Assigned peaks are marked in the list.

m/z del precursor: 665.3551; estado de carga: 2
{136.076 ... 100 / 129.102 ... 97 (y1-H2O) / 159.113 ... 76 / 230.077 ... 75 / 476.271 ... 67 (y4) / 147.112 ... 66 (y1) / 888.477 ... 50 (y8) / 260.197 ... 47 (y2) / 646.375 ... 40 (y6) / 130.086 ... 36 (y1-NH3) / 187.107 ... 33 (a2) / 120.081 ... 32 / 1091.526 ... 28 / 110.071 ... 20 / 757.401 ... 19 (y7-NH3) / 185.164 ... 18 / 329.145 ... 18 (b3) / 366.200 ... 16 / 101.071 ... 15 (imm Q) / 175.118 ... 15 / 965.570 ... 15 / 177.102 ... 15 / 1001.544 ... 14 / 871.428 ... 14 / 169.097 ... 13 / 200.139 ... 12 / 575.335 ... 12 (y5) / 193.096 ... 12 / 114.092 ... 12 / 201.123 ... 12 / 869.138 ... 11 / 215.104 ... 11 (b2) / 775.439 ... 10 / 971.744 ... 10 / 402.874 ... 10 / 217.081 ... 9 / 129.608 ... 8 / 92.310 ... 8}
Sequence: VDNLNQAVSEIK, 99%
Theoretical neutral mass: 1328.6936 Da
Explained intensity: 47%
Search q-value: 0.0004
Protein: Cag pathogenicity island protein (cagA, Q9RF16)
Species: Helicobacter pylori
Precursor neutral mass: 1328.696 Da
Stretches of unproven order: V1-D2, N5-Q6, S9-E10

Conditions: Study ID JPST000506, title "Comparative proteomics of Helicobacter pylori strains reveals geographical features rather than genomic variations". Recorded for this sample: organism: Helicobacter pylori. Peptides were produced with trypsin as the protease.